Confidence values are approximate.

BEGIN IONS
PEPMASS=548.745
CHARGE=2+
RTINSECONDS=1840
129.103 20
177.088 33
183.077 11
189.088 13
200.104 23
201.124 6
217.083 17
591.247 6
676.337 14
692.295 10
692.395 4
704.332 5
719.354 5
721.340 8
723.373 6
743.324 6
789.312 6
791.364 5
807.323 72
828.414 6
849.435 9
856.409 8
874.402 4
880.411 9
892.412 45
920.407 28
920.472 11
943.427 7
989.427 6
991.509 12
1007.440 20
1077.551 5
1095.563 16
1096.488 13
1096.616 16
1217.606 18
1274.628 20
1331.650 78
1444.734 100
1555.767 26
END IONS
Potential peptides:
  SEEKAM[+15.9949]DISA, 99%
Modifications: oxidation on M6
Calculated monoisotopic mass: 1095.4754 Da
Share of listed intensity explained: 39%
Backbone bonds with an ion: 5 of 9
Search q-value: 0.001
Species: Homo sapiens
Stretches of unproven order: S1-E2, E3-M6
Ions assigned: [(807.323, "b7"), (892.412, "a8"), (177.088, "y2"), (920.407, "b8"), (1007.440, "b9"), (217.083, "b2"), (189.088, "a2"), (1096.488, "parent"), (692.295, "b6"), (880.411, "y8"), (856.409, "b8-CH4SO"), (743.324, "b7-CH4SO"), (989.427, "b9-H2O"), (789.312, "b7-H2O")]

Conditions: Sample source (organism): Homo sapiens. Recorded for this sample: strain: HCT116; material: colon cancer cells. Note that the peptides were measured with no protease digestion. The instrument was Orbitrap Fusion Lumos.